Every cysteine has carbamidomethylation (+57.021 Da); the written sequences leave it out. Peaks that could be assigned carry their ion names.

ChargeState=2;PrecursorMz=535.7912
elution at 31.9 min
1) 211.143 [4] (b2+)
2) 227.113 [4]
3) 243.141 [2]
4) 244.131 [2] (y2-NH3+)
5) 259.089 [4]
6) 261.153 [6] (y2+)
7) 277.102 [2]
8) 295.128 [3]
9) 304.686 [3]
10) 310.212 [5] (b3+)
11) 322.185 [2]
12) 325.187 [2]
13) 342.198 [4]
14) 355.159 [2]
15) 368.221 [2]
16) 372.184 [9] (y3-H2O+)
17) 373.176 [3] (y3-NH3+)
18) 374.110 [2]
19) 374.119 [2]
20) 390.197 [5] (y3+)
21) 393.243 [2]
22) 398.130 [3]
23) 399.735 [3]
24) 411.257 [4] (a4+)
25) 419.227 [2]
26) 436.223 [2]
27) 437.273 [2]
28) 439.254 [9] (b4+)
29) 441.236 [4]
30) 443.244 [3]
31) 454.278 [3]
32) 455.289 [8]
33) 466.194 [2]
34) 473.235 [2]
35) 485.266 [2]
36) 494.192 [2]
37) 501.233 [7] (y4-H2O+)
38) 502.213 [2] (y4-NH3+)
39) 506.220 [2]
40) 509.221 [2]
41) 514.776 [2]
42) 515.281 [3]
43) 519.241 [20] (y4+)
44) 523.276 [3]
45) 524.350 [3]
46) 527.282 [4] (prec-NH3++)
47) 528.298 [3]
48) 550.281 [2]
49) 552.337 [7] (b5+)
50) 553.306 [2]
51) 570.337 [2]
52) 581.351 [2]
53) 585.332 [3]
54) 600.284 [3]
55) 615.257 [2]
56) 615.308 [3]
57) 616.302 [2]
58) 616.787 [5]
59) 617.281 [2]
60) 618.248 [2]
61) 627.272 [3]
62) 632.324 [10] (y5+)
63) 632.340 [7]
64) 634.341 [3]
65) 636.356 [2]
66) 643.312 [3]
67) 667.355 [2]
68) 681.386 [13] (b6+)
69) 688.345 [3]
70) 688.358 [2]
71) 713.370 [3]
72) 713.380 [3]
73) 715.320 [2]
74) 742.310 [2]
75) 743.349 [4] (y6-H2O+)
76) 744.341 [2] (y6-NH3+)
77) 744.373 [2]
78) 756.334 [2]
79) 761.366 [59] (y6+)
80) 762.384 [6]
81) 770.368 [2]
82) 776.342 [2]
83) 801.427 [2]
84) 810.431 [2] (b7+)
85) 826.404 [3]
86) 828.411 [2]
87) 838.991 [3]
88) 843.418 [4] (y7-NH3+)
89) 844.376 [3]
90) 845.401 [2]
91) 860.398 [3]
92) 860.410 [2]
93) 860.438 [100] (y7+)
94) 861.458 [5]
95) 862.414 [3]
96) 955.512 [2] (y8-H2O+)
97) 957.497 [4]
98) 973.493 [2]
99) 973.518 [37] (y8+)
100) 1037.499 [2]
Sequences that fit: {"PLVEIEENK": 0.99}
Chemical formula: C47H79N11O17; Mass error: +2.2 ppm; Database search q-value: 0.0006; Observed mass: 1069.568 Da; Stretches of unproven order: N8-K9

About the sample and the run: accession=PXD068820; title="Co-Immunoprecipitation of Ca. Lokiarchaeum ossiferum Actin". The origin of the sample is Candidatus Lokiarchaeum ossiferum. Recorded for this sample: material: formaldehyde-crosslinked cell lysate; treatment: anti-Lokiactin antibody pull-down; extract: immunoprecipitation, on-bead digest. The enzyme used for digestion was trypsin. The instrument in this experiment was timsTOF HT.